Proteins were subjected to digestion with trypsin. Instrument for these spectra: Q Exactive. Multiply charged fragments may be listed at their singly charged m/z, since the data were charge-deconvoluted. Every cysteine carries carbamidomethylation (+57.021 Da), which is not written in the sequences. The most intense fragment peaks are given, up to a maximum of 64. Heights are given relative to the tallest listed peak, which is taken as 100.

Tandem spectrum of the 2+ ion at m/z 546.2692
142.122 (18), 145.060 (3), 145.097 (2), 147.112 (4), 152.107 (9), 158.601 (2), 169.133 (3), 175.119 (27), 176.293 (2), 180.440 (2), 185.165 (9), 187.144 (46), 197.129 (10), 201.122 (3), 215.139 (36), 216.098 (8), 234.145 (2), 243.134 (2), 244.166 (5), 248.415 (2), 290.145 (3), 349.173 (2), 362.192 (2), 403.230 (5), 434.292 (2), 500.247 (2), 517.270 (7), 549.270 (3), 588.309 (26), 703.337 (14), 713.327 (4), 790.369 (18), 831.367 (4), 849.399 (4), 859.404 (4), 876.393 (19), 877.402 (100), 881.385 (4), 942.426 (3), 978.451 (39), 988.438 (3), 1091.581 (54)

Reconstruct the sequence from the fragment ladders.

The neutral mass is 1090.524 Da for the 2+ precursor at m/z 546.2692.

y fragments, read from the C-terminus, starting with one water and one proton (19.018):
y1 175.119: +156.101 = R
y2 290.145: +115.026 = D
y3 403.230: +113.085 = L/I
y4 517.270: +114.040 = N
y5 588.309: +71.039 = A
y6 703.337: +115.028 = D
y7 790.369: +87.032 = S
y8 877.402: +87.033 = S
y9 978.451: +101.049 = T
Between the last y ion and the whole peptide (MH+): 113.08 = L/I

The peptide comes out as LTSSDANLDR, calculated mass 1090.525 Da. Telling L from I takes more than these masses.

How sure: 99%
Peaks accounted for:
mz,ion
175.119,y1
290.145,y2
403.230,y3
517.270,y4
588.309,y5
703.337,y6
790.369,y7
877.402,y8
978.451,y9
215.139,b2
500.247,y4-17
197.129,b2-18
187.144,a2